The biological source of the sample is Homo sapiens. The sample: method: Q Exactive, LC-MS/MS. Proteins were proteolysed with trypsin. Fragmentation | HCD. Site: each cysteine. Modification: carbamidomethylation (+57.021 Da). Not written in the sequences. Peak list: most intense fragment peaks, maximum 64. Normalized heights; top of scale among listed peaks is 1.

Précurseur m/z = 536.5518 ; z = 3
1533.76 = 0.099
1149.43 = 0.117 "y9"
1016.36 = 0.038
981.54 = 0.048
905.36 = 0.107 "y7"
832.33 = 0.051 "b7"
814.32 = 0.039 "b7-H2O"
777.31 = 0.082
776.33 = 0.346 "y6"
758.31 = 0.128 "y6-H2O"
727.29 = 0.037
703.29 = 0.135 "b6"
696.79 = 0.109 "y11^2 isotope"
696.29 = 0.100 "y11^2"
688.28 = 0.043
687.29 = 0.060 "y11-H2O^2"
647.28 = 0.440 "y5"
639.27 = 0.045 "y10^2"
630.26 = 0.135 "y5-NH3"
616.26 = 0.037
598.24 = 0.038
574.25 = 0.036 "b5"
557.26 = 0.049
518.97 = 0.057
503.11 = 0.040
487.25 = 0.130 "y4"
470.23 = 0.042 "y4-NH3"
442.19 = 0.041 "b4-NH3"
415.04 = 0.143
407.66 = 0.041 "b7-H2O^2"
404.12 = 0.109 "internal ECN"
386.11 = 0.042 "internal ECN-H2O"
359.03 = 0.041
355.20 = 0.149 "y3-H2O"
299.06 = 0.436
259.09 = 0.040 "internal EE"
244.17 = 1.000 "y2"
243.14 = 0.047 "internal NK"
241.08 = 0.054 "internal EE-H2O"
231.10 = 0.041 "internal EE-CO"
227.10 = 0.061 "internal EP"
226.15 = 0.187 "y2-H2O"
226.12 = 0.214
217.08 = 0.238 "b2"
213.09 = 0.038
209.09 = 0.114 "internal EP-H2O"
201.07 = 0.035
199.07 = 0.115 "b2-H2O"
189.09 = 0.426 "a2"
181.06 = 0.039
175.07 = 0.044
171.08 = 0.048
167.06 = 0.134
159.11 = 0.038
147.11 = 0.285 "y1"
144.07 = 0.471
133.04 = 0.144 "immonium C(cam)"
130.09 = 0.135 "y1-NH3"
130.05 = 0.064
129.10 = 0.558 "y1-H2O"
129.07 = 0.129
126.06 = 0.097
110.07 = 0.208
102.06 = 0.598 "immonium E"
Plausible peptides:
#1 DTNKDEEECNEPK | fairly high, 90%
Modified residues: only the fixed ones | Formula: C62H98N18O30S | Calculated mass: 1606.6417 Da | Mass error: -5.0 ppm | Species: Homo sapiens | Observed mass: 1606.634 Da | Order not shown by the fragments: D1-T2, N10-E11